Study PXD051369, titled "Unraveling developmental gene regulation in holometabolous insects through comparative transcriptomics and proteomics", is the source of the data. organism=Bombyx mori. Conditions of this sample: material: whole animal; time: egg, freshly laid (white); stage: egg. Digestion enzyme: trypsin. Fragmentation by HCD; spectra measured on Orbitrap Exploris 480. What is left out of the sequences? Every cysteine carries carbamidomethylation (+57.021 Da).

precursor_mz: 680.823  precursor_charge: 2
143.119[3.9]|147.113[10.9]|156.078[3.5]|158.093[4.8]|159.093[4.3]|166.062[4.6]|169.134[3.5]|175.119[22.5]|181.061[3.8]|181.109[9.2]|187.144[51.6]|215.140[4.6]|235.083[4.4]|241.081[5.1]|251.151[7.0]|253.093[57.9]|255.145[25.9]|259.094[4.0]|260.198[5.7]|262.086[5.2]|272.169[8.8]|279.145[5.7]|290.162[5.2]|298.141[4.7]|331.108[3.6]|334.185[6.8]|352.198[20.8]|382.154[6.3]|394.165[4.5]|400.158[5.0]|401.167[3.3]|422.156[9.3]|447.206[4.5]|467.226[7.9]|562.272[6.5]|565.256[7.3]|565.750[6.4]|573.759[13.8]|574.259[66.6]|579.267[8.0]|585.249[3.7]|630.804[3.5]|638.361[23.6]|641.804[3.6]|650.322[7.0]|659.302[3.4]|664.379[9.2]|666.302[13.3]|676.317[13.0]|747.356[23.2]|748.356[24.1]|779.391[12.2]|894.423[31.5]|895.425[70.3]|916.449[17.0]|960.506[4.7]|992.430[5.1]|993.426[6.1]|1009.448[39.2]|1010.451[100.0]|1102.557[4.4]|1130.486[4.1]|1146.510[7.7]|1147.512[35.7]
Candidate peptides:
- TIHDFANSNWR, almost certain, 99%
Modified residues: none | Formula: C60H85N19O18 | Share of listed intensity explained: 30% | Source protein: Uncharacterized protein (e96h0303, Q402D2) | Residues: 189-199 | Species: Bombyx mori
Peak labels: 158.093 (y1-NH3) | 159.093 (Imm-W) | 175.119 (y1) | 187.144 (a2) | 215.140 (b2) | 334.185 (b3-H2O) | 352.198 (b3) | 467.226 (b4) | 562.272 (y4) | 573.759 (y9(2+)) | 676.317 (y5) | 747.356 (y6) | 894.423 (y7) | 992.430 (y8-NH3) | 993.426 (y8-NH3 13C) | 1009.448 (y8) | 1146.510 (y9)